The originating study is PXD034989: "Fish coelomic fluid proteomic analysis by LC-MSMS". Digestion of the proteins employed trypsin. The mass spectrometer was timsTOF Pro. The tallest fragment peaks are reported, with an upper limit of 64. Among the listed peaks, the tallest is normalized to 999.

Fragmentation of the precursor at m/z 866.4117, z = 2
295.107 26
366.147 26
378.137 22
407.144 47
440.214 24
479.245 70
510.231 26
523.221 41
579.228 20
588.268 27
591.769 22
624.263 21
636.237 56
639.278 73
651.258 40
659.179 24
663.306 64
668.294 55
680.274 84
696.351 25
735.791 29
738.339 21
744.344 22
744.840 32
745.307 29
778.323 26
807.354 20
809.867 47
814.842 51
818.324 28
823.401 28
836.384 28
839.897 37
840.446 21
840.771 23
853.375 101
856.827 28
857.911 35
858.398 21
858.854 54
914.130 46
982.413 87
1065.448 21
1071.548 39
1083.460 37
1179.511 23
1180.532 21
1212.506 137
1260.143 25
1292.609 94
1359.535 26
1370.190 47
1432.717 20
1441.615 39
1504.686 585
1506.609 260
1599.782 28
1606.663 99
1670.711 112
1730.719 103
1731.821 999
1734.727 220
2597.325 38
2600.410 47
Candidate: LNPDIGTDKDSENWK (90%)
Molecular formula: C74H114N20O28
Mass error: -1.3 ppm
Intensity explained: 41%
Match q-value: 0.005
Neutral mass: 1730.809 Da
Residues whose order the peaks leave open: P3-D4, G6-K9, S11-K15
Identified fragments:
y5	663.306
y6	778.323
y10	1179.511
y11	1292.609
y13	1504.686
y14++	809.867
b4	440.214
y13-NH3++	744.344
prec	1731.821
y13-NH3++ M+1	744.840